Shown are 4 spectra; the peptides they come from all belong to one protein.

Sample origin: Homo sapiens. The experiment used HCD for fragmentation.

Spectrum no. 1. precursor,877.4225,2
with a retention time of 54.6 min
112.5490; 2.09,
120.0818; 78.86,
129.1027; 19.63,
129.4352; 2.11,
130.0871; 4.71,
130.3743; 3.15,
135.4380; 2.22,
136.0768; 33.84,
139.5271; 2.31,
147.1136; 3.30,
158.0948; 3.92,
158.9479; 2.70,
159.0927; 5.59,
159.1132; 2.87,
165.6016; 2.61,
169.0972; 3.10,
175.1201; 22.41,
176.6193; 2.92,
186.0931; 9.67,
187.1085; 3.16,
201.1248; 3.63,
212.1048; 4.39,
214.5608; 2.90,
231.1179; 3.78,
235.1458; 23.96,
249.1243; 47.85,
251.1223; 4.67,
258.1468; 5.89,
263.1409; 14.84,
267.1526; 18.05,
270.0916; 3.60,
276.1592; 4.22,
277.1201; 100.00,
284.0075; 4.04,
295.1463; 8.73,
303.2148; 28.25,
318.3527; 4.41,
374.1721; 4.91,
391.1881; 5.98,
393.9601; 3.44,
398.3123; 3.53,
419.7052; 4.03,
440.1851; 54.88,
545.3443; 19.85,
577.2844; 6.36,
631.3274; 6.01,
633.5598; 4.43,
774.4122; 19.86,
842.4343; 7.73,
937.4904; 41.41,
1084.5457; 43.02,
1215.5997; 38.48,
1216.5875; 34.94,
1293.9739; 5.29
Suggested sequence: FEYVMFYNDIEKR
Chance of being right: 0.99
Ion assignments:
| m/z | ion |
|---|---|
| 175.1201 | y1+ |
| 303.2148 | y2+ |
| 545.3443 | y4+ |
| 774.4122 | y6+ |
| 937.4904 | y7+ |
| 1084.5457 | y8+ |
| 1215.5997 | y9+ |
| 277.1201 | b2+ |
| 440.1851 | b3+ |
| 158.0948 | y1-NH3+ |
| 249.1243 | a2+ |
| 231.1179 | internal-VM |
| 235.1458 | internal-YV-CO |
| 258.1468 | internal-EK |
| 263.1409 | internal-YV |
| 120.0818 | imm(F) |
| 136.0768 | imm(Y) |

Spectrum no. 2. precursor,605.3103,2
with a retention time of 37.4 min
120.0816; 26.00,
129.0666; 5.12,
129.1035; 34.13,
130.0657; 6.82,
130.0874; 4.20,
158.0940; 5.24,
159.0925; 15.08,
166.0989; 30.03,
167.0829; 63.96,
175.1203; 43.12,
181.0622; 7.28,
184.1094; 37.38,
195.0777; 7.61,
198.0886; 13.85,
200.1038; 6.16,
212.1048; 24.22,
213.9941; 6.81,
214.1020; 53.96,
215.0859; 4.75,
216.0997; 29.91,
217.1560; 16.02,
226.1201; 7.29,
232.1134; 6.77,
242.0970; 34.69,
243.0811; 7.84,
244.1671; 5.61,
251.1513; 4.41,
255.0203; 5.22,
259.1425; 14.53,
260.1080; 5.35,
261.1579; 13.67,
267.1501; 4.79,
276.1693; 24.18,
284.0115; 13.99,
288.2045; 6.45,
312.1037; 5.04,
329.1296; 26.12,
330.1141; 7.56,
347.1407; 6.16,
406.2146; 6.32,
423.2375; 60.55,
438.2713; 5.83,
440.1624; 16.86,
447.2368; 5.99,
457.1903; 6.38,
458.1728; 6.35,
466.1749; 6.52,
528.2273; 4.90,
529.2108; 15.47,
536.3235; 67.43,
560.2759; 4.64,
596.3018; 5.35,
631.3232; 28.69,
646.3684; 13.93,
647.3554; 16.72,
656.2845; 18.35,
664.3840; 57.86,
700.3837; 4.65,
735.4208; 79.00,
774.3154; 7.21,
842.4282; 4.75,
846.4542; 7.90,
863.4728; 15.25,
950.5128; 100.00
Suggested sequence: QMSQAQLFTR
Chance of being right: 0.99
Ion assignments:
| m/z | ion |
|---|---|
| 175.1203 | y1+ |
| 276.1693 | y2+ |
| 423.2375 | y3+ |
| 536.3235 | y4+ |
| 664.3840 | y5+ |
| 735.4208 | y6+ |
| 863.4728 | y7+ |
| 950.5128 | y8+ |
| 260.1080 | b2+ |
| 347.1407 | b3+ |
| 158.0940 | y1-NH3+ |
| 259.1425 | y2-NH3+ |
| 406.2146 | y3-NH3+ |
| 646.3684 | y5-H2O+ |
| 647.3554 | y5-NH3+ |
| 846.4542 | y7-NH3+ |
| 242.0970 | b2-H2O+ |
| 243.0811 | b2-NH3+ |
| 329.1296 | b3-H2O+ |
| 330.1141 | b3-NH3+ |
| 457.1903 | b4-H2O+ |
| 458.1728 | b4-NH3+ |
| 528.2273 | b5-H2O+ |
| 529.2108 | b5-NH3+ |
| 656.2845 | b6-H2O+ |
| 232.1134 | a2+ |
| 596.3018 | parent-H2O++ |
| 198.0886 | internal-SQ-H2O |
| 200.1038 | internal-QA |
| 216.0997 | internal-SQ |
| 120.0816 | imm(F) |

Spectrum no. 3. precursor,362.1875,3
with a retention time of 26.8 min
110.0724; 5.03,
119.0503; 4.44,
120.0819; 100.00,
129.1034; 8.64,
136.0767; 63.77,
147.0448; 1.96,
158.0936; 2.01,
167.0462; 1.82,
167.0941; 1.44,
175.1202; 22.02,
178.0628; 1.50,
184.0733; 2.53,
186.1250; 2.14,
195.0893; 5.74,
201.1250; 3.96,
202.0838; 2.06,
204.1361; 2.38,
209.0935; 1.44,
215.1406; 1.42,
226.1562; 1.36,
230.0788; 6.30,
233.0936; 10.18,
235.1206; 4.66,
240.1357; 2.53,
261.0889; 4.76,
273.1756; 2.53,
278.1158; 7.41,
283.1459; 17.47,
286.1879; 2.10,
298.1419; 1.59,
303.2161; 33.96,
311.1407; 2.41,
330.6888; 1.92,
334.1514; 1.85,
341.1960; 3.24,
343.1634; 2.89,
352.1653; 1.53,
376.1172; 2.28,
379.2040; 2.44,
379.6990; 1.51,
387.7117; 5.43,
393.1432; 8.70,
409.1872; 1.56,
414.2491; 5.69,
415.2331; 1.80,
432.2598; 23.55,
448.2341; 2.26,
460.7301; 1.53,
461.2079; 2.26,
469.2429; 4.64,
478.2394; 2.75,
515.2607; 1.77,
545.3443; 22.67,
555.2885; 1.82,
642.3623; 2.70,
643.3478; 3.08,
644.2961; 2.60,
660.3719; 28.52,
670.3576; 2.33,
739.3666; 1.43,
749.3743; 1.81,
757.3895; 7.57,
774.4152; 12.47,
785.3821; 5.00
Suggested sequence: FYNDIEKR
Chance of being right: 0.99
Ion assignments:
| m/z | ion |
|---|---|
| 175.1202 | y1+ |
| 303.2161 | y2+ |
| 432.2598 | y3+ |
| 545.3443 | y4+ |
| 273.1756 | y4++ |
| 660.3719 | y5+ |
| 330.6888 | y5++ |
| 774.4152 | y6+ |
| 387.7117 | y6++ |
| 469.2429 | y7++ |
| 311.1407 | b2+ |
| 158.0936 | y1-NH3+ |
| 286.1879 | y2-NH3+ |
| 414.2491 | y3-H2O+ |
| 415.2331 | y3-NH3+ |
| 642.3623 | y5-H2O+ |
| 643.3478 | y5-NH3+ |
| 757.3895 | y6-NH3+ |
| 460.7301 | y7-NH3++ |
| 283.1459 | a2+ |
| 202.0838 | internal-ND-CO |
| 230.0788 | internal-ND |
| 278.1158 | internal-YN |
| 343.1634 | internal-NDI |
| 393.1432 | internal-YND |
| 120.0819 | imm(F) |
| 136.0767 | imm(Y) |

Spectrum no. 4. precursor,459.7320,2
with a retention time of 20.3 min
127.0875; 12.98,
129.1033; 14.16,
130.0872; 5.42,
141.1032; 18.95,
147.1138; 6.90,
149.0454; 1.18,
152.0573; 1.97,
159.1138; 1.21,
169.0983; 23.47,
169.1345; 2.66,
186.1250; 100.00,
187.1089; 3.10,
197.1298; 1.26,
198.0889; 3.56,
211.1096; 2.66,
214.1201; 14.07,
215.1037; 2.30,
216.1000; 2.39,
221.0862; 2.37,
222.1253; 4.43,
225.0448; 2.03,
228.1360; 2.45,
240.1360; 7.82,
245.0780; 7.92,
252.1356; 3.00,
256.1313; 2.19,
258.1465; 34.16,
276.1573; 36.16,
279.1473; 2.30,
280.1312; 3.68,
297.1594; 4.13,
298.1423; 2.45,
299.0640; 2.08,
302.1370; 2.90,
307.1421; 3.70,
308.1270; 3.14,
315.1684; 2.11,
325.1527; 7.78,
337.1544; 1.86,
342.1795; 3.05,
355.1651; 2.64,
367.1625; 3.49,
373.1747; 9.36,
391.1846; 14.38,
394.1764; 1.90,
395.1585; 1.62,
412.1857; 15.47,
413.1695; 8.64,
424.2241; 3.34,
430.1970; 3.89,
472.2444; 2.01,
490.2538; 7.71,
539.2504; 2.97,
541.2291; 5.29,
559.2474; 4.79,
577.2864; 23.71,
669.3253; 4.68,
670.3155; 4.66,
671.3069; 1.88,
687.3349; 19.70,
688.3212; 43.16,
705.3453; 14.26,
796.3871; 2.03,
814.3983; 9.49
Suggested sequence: NVQSVDEK
Chance of being right: 0.99
Ion assignments:
| m/z | ion |
|---|---|
| 147.1138 | y1+ |
| 276.1573 | y2+ |
| 391.1846 | y3+ |
| 490.2538 | y4+ |
| 577.2864 | y5+ |
| 705.3453 | y6+ |
| 214.1201 | b2+ |
| 342.1795 | b3+ |
| 129.1033 | y1-H2O+ |
| 130.0872 | y1-NH3+ |
| 258.1465 | y2-H2O+ |
| 373.1747 | y3-H2O+ |
| 472.2444 | y4-H2O+ |
| 687.3349 | y6-H2O+ |
| 688.3212 | y6-NH3+ |
| 325.1527 | b3-NH3+ |
| 412.1857 | b4-NH3+ |
| 186.1250 | a2+ |
| 159.1138 | internal-SV-CO |
| 169.0983 | internal-SV-H2O |
| 187.1089 | internal-SV |
| 198.0889 | internal-QS-H2O |
| 215.1037 | internal-VD |
| 216.1000 | internal-QS |
| 228.1360 | internal-VQ |
| 245.0780 | internal-DE |
| 297.1594 | internal-VQS-H2O |
| 302.1370 | internal-SVD |
| 315.1684 | internal-VQS |
| 430.1970 | internal-QSVD |

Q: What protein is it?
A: Acyl-coenzyme A thioesterase THEM4 (THEM4, Q5T1C6).

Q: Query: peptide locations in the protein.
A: QMSQAQLFTR (104-113), FEYVMFYNDIEKR (121-133), FYNDIEKR (126-133), NVQSVDEK (213-220).

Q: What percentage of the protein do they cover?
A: 13%, that is 31 of 240 residues.